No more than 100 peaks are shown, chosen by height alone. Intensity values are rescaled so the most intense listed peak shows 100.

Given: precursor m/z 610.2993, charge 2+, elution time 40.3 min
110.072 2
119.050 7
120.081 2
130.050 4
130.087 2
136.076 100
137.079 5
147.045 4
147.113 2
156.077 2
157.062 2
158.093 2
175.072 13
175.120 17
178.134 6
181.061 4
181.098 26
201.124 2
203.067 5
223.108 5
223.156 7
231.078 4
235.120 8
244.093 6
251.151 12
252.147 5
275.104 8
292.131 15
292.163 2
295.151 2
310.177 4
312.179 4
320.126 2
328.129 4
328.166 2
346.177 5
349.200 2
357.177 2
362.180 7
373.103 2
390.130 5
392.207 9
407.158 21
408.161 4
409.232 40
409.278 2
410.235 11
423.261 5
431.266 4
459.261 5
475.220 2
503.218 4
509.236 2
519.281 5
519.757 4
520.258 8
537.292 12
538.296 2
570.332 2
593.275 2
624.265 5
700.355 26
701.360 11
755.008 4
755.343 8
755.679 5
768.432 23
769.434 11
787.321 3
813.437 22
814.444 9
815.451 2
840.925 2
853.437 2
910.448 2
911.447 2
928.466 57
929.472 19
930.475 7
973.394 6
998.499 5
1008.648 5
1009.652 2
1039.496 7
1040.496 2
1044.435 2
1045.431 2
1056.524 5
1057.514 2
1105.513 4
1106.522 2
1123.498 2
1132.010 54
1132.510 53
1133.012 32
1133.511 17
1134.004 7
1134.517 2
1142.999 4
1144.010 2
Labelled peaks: 175.120: y1+, 312.179: y2+, 409.232: y3+, 537.292: y4+, 700.355: y5+, 813.437: y6+, 928.466: y7+, 1056.524: y8+, 292.131: b2+, 407.158: b3+, 158.093: y1-NH3+, 295.151: y2-NH3+, 392.207: y3-NH3+, 519.281: y4-H2O+, 910.448: y7-H2O+, 1039.496: y8-NH3+, 519.757: y8-H2O++, 275.104: b2-NH3+, 390.130: b3-NH3+, 503.218: b4-NH3+, 235.120: internal PH, 244.093: internal QD, 357.177: internal QDL, 110.072: immonium H, 136.076: immonium Y, 137.079: immonium Y M+1, 408.161: b3+ M+1, 410.235: y3+ M+1, 538.296: y4+ M+1, 701.360: y5+ M+1, 814.444: y6+ M+1, 815.451: y6+ M+2, 911.447: y7-H2O+ M+1, 929.472: y7+ M+1, 930.475: y7+ M+2, 1040.496: y8-NH3+ M+1
Proposed peptide: YQDLYQPHR [0.99]
Chemical formula: C55H78N16O16; Calculated mass: 1218.5782 Da; Intensity explained: 51%; Backbone bonds with an ion: 8 of 8; Protein match: Voltage-dependent L-type calcium channel subunit beta-3 (CACNB3, P54284); Protein positions: 433-441; Species: Homo sapiens; Precursor neutral mass: 1218.584 Da

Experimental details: Source organism: Homo sapiens. Fragmented using HCD.